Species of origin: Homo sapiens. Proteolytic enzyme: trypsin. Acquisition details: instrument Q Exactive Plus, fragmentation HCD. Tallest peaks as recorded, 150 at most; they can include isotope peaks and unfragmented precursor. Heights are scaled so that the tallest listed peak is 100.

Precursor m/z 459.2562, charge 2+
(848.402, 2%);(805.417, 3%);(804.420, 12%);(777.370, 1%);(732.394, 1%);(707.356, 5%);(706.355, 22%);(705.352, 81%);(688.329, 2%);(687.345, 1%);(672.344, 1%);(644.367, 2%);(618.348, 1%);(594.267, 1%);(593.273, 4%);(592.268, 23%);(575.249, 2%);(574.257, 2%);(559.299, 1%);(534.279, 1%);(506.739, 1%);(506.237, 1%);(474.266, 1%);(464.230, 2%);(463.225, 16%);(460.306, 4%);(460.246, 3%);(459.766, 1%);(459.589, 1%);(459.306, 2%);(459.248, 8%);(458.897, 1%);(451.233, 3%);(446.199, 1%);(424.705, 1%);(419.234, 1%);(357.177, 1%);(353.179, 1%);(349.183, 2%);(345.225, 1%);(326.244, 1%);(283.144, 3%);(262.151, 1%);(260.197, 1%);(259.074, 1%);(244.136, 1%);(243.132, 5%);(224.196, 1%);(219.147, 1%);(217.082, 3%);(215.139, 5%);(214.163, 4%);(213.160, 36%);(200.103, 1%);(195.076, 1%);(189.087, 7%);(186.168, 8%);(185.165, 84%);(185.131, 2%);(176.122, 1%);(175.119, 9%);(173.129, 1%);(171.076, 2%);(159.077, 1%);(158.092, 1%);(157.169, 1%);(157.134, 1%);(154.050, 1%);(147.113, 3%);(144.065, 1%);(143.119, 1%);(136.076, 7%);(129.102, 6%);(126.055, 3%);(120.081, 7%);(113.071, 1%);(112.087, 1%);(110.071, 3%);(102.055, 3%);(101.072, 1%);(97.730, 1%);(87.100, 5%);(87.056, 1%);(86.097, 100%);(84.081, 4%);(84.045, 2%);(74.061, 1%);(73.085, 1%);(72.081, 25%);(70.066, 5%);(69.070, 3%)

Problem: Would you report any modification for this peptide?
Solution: No modification to report.

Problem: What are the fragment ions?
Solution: 175.119 y1, 262.151 y2, 349.183 y3, 463.225 y4, 592.268 y5, 705.352 y6, 353.179 y6 2+, 804.420 y7, 213.160 b2, 326.244 b3, 158.092 y1-NH3, 446.199 y4-NH3, 574.257 y5-H2O, 687.345 y6-H2O, 688.329 y6-NH3, 185.165 a2, 215.139 int. LE-CO, 243.132 int. LE, 357.177 int. LEN, 72.081 imm. V, 84.045 imm. E-H2O, 86.097 imm. L/I, 87.056 imm. N, 102.055 imm. E, 112.087 imm. R-NH3, 73.085 imm. V 13C, 87.100 imm. L/I 13C, 176.122 y1 13C, 186.168 a2 13C, 214.163 b2 13C, 244.136 int. LE 13C, 464.230 y4 13C, 593.273 y5 13C, 706.355 y6 13C, 707.356 y6 13C2, 805.417 y7 13C

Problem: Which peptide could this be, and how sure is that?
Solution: IVLENSSR (firm, 99%)